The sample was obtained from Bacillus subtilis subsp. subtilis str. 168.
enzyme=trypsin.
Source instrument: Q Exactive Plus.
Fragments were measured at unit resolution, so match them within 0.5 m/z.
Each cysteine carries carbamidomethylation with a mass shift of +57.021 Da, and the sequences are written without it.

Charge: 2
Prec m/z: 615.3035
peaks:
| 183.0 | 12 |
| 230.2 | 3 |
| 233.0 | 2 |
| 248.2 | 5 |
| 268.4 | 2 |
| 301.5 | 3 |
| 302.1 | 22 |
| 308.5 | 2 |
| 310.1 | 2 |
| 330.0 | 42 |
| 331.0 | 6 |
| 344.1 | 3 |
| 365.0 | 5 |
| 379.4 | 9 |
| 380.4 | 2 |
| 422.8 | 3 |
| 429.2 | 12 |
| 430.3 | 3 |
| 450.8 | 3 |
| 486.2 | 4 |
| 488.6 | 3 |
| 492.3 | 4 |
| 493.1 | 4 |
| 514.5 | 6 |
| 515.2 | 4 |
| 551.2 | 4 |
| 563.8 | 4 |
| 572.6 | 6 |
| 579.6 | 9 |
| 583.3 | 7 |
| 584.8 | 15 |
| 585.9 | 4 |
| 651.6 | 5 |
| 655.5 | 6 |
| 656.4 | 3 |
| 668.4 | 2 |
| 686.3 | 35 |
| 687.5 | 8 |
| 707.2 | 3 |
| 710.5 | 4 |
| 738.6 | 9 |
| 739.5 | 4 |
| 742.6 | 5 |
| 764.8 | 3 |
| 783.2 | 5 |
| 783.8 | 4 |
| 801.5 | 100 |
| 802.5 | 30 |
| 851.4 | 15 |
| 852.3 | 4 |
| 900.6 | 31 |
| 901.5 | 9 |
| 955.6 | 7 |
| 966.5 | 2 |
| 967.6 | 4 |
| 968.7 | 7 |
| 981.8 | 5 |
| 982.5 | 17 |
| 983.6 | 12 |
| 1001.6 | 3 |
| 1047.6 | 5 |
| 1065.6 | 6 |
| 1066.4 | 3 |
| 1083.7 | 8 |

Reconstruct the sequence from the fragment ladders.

The precursor has m/z 615.3035 and charge 2+, which gives a neutral mass of 1228.592 Da.

y ions in order from the C-terminus, measured from water plus a proton (19.018):
y2 248.2: +229.2 = possibly D + N, or K/Q + T (order not shown)
y3 379.4: +131.2 = M
y4 492.3: +112.9 = L/I
y6 686.3: +194.0 = possibly G + H, or P + P (order not shown)
y7 801.5: +115.2 = D
y8 900.6: +99.1 = V
y9 1047.6: +147.0 = F
Delta mass, final y ion to intact peptide (MH+): 182.0 = a gap, left open

For the b series, read from the N-terminus and start from a proton (1.007):
b ion 183.0: +182.0 = a gap, left open
b ion 330.0: +147.0 = F
b ion 429.2: +99.2 = V
b ion 738.6: +309.4 = a gap, left open
b ion 851.4: +112.8 = L/I
b ion 982.5: +131.1 = M
b ion 1083.7: +101.2 = T
Step from the final b ion to the whole peptide (MH+ - H2O): 127.9 = K/Q

So far the sequence reads {182.0}FVD{194.0}LMT(K/Q), with masses in place of the unread parts. Leu and Ile weigh the same, so both are written L.

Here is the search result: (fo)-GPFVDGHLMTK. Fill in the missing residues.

182.0 = (fo)-GP (calculated 182.069)
194.0 = GH (calculated 194.080)
Its calculated mass is 1228.591 Da, and the precursor gives 1228.592.

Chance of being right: 90%
What each peak is: y2 at 248.2; y3 at 379.4; y4 at 492.3; y6 at 686.3; y7 at 801.5; y8 at 900.6; y9 at 1047.6; b2 at 183.0; b3 at 330.0; b4 at 429.2; b7 at 738.6; b8 at 851.4; b9 at 982.5; b10 at 1083.7; y2-H2O at 230.2; y6-H2O at 668.4; b6-H2O at 583.3; b10-H2O at 1065.6; a3 at 302.1; y3 M+1 at 380.4; b4 M+1 at 430.3; y6 M+1 at 687.5; b7 M+1 at 739.5; y7 M+1 at 802.5; b8 M+1 at 852.3; y8 M+1 at 901.5; b9 M+1 at 983.6; b10-H2O M+1 at 1066.4